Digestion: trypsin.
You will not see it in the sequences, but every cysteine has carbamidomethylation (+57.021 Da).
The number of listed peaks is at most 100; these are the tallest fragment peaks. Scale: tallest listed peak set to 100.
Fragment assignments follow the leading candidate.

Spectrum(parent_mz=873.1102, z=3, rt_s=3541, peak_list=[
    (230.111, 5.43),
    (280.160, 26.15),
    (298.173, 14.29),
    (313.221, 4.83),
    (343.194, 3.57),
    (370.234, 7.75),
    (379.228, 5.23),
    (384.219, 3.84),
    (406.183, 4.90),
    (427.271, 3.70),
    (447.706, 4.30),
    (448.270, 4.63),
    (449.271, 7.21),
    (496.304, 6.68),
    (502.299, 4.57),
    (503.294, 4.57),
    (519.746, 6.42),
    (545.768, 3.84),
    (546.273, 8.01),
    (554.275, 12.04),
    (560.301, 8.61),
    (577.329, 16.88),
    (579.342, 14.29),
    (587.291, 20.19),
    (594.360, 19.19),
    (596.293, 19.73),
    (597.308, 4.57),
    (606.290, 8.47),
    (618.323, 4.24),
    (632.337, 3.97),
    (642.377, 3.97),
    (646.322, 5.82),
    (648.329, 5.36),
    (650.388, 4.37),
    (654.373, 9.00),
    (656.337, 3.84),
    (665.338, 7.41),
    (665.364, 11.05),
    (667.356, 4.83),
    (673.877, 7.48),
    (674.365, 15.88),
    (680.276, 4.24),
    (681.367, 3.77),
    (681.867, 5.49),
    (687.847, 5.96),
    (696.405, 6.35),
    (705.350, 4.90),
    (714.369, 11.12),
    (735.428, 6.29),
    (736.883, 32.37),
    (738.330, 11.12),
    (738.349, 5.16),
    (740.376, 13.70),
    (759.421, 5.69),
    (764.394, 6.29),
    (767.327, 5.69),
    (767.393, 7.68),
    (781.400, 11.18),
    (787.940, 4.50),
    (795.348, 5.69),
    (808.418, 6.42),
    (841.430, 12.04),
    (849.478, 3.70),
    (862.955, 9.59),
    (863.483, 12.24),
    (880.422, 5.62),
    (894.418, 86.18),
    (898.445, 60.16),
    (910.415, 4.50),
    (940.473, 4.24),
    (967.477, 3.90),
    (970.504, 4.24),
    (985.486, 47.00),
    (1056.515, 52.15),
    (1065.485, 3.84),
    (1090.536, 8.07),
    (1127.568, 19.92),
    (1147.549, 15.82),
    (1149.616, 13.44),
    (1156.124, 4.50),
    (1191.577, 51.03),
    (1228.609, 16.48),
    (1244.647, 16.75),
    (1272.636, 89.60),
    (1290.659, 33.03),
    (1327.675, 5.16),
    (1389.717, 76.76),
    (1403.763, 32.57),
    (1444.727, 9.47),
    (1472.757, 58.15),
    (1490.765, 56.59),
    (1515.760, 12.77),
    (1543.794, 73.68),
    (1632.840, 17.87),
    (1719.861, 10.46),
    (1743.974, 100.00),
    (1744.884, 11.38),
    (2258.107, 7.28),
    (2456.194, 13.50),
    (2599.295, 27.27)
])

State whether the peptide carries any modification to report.
None.

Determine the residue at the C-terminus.
The residue is lysine (K).

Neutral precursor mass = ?
Taking the proton mass 1.00728 off the m/z and then multiplying by 3 gives 2616.309 Da.

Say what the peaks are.
1272.636 = b12-H2O, 894.418 = b8, 1389.717 = b13, 1543.794 = b15-H2O, 898.445 = y8, 1472.757 = b14-H2O, 1490.765 = b14, 1056.515 = y10, 1191.577 = b11, 985.486 = y9, 1290.659 = b12, 736.883 = b14-H2O 2+, 280.160 = y5-H2O 2+, 587.291 = b11-H2O 2+, 1127.568 = y11, 596.293 = b11 2+, 1632.840 = b16, 577.329 = y5, 1228.609 = y12, 298.173 = internal PVT, 740.376 = y6, 841.430 = y7, 781.400 = b15 2+, 738.330 = b6, 1719.861 = b17, 560.301 = y5-NH3, 606.290 = y12-NH3 2+, 1090.536 = b10, 519.746 = y10-H2O 2+, 808.418 = b16-NH3 2+, 764.394 = y15 2+, 795.348 = b7, 880.422 = y8-H2O, 230.111 = internal AAS, 1327.675 = y13, 705.350 = y14-NH3 2+, 448.270 = y4, 447.706 = b8 2+, 967.477 = y9-H2O, 545.768 = b10 2+, 343.194 = internal VTAA

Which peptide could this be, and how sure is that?
KYTDETGVPVTVVTAASGTYESTLK
Estimated confidence: confident
Probable second peptide in the scan: IGGIGPVTGAAAIYGQAVK, charge 2, m/z 871.98; its peaks: 502.299 = y5, 594.360 = b7, 849.478 = y8, 1149.616 = y12